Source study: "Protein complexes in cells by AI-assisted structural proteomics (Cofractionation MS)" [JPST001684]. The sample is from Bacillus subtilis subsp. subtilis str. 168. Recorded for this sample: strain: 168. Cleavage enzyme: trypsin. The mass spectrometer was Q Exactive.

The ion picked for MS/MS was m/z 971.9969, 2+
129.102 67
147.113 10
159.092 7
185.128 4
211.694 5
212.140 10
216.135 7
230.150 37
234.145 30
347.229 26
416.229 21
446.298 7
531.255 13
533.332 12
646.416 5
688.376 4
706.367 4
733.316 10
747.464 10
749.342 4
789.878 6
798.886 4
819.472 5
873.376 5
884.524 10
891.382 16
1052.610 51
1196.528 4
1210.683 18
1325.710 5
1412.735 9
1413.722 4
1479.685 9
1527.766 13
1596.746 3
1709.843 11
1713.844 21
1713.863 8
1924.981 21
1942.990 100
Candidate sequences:
  TKWDSDGTPAHTLSVISK, 0.99
PTMs: none; Backbone bonds with an ion: 14 of 17; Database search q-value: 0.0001; Source protein: Thymidylate synthase 1 (thyA1, P0CI79); Observed mass: 1941.979 Da; Order taken from the database: T1-K2, G7-T8, P9-A10
Annotated peaks: 129.102 (y_1-H2O), 147.113 (y_1), 159.092 (imm(W)), 212.140 (b_2-H2O), 216.135 (y_2-H2O), 230.150 (b_2), 234.145 (y_2), 347.229 (y_3), 416.229 (b_3), 446.298 (y_4), 531.255 (b_4), 533.332 (y_5), 646.416 (y_6), 733.316 (b_6), 747.464 (y_7), 749.342 (b_14^2+), 789.878 (b_15-H2O^2+), 798.886 (b_15^2+), 873.376 (b_8-H2O), 884.524 (y_8), 891.382 (b_8), 1052.610 (y_10), 1196.528 (b_11), 1210.683 (y_12), 1325.710 (y_13), 1412.735 (y_14), 1479.685 (b_14-H2O), 1527.766 (y_15), 1596.746 (b_15), 1709.843 (b_16), 1713.844 (y_16), 1942.990 (precursor)